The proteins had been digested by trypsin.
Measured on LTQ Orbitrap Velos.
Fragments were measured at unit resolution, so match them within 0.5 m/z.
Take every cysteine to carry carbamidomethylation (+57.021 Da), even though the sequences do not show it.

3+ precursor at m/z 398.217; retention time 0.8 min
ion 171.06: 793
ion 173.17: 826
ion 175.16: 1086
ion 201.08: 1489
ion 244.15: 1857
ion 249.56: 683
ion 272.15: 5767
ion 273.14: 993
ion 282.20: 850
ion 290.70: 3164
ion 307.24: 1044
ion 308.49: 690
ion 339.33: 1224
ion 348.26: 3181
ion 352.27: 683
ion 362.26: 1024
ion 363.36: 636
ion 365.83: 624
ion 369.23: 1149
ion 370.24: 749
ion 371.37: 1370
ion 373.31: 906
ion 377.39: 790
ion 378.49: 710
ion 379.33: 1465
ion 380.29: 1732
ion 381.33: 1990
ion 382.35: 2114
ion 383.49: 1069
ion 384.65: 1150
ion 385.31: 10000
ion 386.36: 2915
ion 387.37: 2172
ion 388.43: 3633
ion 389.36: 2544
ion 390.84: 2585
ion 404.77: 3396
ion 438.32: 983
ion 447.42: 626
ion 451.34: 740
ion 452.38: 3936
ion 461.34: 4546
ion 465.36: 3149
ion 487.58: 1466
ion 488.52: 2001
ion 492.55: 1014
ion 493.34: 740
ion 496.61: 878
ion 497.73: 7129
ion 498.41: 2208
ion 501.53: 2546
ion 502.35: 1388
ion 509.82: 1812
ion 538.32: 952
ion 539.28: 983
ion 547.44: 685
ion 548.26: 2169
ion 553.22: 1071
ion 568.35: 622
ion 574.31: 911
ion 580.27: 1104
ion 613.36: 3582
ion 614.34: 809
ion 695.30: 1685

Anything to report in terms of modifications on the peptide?
The answer is no.

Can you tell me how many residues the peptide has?
The peptide has 11 residues.

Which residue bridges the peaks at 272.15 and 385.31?
Gap: 113.16 | Match: leucine or isoleucine (L/I) | Residue mass: 113.08

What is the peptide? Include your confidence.
GHSVAQDLIPR
Confidence in the match: 0.99

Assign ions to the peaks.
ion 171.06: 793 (unknown)
ion 173.17: 826 (unknown)
ion 175.16: 1086 (y1)
ion 201.08: 1489 (unknown)
ion 244.15: 1857 (unknown)
ion 249.56: 683 (unknown)
ion 272.15: 5767 (y2)
ion 273.14: 993 (unknown)
ion 282.20: 850 (b3)
ion 290.70: 3164 (b6^2)
ion 307.24: 1044 (y5^2)
ion 308.49: 690 (unknown)
ion 339.33: 1224 (unknown)
ion 348.26: 3181 (b7^2)
ion 352.27: 683 (unknown)
ion 362.26: 1024 (unknown)
ion 363.36: 636 (unknown)
ion 365.83: 624 (unknown)
ion 369.23: 1149 (unknown)
ion 370.24: 749 (unknown)
ion 371.37: 1370 (y6^2)
ion 373.31: 906 (unknown)
ion 377.39: 790 (unknown)
ion 378.49: 710 (unknown)
ion 379.33: 1465 (unknown)
ion 380.29: 1732 (unknown)
ion 381.33: 1990 (b4)
ion 382.35: 2114 (unknown)
ion 383.49: 1069 (unknown)
ion 384.65: 1150 (unknown)
ion 385.31: 10000 (y3)
ion 386.36: 2915 (y3 iso1)
ion 387.37: 2172 (unknown)
ion 388.43: 3633 (unknown)
ion 389.36: 2544 (unknown)
ion 390.84: 2585 (unknown)
ion 404.77: 3396 (b8^2)
ion 438.32: 983 (unknown)
ion 447.42: 626 (y8-H2O^2)
ion 451.34: 740 (unknown)
ion 452.38: 3936 (b5 or b9-H2O^2)
ion 461.34: 4546 (b9^2)
ion 465.36: 3149 (unknown)
ion 487.58: 1466 (unknown)
ion 488.52: 2001 (unknown)
ion 492.55: 1014 (unknown)
ion 493.34: 740 (unknown)
ion 496.61: 878 (unknown)
ion 497.73: 7129 (unknown)
ion 498.41: 2208 (y4)
ion 501.53: 2546 (unknown)
ion 502.35: 1388 (unknown)
ion 509.82: 1812 (b10^2)
ion 538.32: 952 (unknown)
ion 539.28: 983 (unknown)
ion 547.44: 685 (unknown)
ion 548.26: 2169 (unknown)
ion 553.22: 1071 (unknown)
ion 568.35: 622 (y10^2)
ion 574.31: 911 (unknown)
ion 580.27: 1104 (b6)
ion 613.36: 3582 (y5)
ion 614.34: 809 (y5 iso1)
ion 695.30: 1685 (b7)

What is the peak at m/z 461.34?
Ion: b9^2. m/z: 461.34. Corresponds to the first 9 residues (GHSVAQDLI), charge 2+.

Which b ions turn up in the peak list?
b3, b4, b6, b7, b8, b9 and b10.

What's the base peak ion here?
m/z 385.31 corresponds to y3, i.e. the last 3 residues (IPR), charge 1+.

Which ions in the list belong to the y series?
y1, y2, y3, y4, y5, y6 and y10.